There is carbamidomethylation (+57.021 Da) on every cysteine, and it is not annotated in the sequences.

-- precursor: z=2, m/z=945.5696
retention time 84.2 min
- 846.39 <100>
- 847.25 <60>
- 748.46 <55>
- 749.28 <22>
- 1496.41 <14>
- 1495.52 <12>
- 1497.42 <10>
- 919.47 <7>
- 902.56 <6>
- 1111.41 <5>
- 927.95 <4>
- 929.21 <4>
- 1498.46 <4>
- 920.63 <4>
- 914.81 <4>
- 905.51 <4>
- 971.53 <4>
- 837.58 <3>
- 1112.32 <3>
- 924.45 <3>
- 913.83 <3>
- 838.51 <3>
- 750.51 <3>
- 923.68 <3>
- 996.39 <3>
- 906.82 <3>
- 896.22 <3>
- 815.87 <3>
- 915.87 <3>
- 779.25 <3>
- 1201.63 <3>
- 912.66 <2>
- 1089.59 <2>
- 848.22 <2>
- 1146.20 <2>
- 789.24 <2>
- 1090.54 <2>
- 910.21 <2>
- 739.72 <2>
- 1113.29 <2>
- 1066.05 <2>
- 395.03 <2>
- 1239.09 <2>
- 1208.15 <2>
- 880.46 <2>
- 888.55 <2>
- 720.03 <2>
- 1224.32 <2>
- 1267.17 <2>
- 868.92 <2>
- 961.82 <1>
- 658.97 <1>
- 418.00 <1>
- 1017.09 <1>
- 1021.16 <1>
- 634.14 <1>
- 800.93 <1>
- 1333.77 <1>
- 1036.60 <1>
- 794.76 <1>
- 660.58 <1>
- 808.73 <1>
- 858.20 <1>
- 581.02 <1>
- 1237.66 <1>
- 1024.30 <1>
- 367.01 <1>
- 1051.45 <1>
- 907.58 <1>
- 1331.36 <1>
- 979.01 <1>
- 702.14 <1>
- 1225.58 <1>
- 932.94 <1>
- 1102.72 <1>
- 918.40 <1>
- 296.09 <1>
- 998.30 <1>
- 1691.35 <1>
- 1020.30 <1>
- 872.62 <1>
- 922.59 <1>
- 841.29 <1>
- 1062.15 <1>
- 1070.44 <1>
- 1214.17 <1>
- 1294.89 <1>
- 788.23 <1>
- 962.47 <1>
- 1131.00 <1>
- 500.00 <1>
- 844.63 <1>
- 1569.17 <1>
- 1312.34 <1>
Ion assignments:
- 846.39: y17++
- 748.46: y15++
- 1495.52: y15
- 1111.41: y11
- 1112.32: y11 isotope
- 996.39: y10
- 779.25: b8
Sequence: VVPVPSSIDPVVAASVLLK
Confidence: very likely, 85%
PTMs: none
Molecular formula: C88H152N20O25
Calculated mass: 1889.1238 Da
Intensity explained: 40%
Backbone bonds with an ion: 4 of 18
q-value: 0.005
Order taken from the database: P3-V4, P5-I8, P10-K19

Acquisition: Cleaved with trypsin. Fragmentation type: CID. Expect fragment mass errors of up to 0.5 m/z.